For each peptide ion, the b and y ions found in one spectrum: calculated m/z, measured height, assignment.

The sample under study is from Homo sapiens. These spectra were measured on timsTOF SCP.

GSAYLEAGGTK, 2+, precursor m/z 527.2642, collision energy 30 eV
248.160	35	y2+
362.203	33	y4+
379.161	40	b4+
433.241	68	y5+
492.245	44	b5+
562.283	100	y6+
675.367	57	y7+
838.430	24	y8+
909.468	21	y9+

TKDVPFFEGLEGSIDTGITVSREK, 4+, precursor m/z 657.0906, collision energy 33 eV
230.150	41	b2+
345.177	61	b3+
416.748	29	y7++
444.245	60	b4+
495.783	84	y9++
511.253	100	b9++
519.289	45	y4+
541.298	59	b5+
609.838	63	y11++
632.316	42	b11++
653.354	84	y12++
681.865	48	y13++
688.366	55	b6+
719.405	32	y6+
746.386	64	y14++
831.439	44	y16++
832.489	25	y7+
835.435	16	b7+
889.510	60	y8+
895.960	53	y17++
964.477	34	b8+
990.558	6	y9+
1021.499	28	b9+
1198.603	6	y22++

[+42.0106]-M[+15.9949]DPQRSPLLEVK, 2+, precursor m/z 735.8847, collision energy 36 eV
375.224	64	y3+
402.133	66	b3+
488.308	100	y4+
601.392	80	y5+
785.477	66	y7+
983.461	67	b8+
1096.546	34	b9+
1225.588	10	b10+